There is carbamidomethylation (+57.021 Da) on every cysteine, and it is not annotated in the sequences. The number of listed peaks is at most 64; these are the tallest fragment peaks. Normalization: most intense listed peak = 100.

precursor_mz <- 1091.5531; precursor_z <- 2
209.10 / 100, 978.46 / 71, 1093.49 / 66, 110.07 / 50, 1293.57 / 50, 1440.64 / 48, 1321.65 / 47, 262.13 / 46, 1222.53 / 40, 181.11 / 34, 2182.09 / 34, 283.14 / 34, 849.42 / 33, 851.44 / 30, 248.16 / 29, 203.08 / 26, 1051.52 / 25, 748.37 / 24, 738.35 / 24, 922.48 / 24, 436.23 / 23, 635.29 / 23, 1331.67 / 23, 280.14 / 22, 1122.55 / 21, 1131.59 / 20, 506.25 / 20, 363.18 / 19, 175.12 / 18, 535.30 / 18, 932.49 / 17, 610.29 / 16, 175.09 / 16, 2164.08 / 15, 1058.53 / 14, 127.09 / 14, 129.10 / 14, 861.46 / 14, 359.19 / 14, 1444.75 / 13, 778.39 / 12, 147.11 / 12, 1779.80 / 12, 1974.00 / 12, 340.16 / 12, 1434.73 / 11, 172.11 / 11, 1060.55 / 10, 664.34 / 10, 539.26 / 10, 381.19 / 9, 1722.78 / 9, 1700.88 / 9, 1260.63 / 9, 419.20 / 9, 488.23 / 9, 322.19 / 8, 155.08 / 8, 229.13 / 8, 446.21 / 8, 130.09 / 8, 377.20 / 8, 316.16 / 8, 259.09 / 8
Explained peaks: 147.11 y(1) +K, 248.16 y(2) +T, 377.20 y(3) +E, 506.25 y(4) +E, 635.29 y(5) +E, 748.37 y(6) +L, 861.46 y(7) +L, 932.49 y(8) +A, 1060.55 y(9) +Q, 1131.59 y(10) +A, 1260.63 y(11) +E, 1331.67 y(12) +A, 1444.75 y(13) +L, 1700.88 y(16) +GAQ, 1974.00 y(19) +ATT, 209.10 b(2) +HA, 280.14 b(3) +A, 381.19 b(4) +T, 539.26 b(6) +TG, 610.29 b(7) +A, 738.35 b(8) +Q, 851.44 b(9) +L, 922.48 b(10) +A, 1051.52 b(11) +E, 1122.55 b(12) +A, 1321.65 b(14) +QA, 1434.73 b(15) +L, 129.10 y(1)-H2O, 130.09 y(1)-NH3, 359.19 y(3)-H2O, 488.23 y(4)-H2O, 262.13 b(3)-H2O, 363.18 b(4)-H2O, 181.11 a(2), 2182.09 p, 259.09 internal EE, 110.07 H immonium
Peptide: HAATTGAQLAEAQALLEEETK
Probability: 0.99
Modifications: none
Chemical formula: C92H152N26O35
Share of listed intensity explained: 58%
Cleavages seen: 19 of 20
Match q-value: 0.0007
Protein match: LOW QUALITY PROTEIN: myosin heavy chain, non-muscle (LOC118264677, A0A9R0E7Q1)
Species: Spodoptera frugiperda
Neutral mass: 2181.092 Da
Order not fixed by the main ion series: H1-A2

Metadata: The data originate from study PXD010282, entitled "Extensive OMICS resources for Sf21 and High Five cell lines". Species listed for the study: Spodoptera frugiperda and Trichoplusia ni. Cell pellets lysed by sonication in RapiGest, reduced/alkylated, TCA precipitated, LysC/trypsin digested, HLB desalted, offline high-pH RP fractionation into 10 pooled fractions; nanoLC-MS/MS DDA HCD on Orbitrap Fusion Lumos. Sample details: strain: Sf21; material: cells; extract: tryptic peptides, high pH reversed-phase prefractionated; method: MaxQuant Andromeda peak list, HCD FTMS. Protein digestion was performed with trypsin. Peaks come from MaxQuant's processed lists, in which most multiply charged fragments are given as 1+.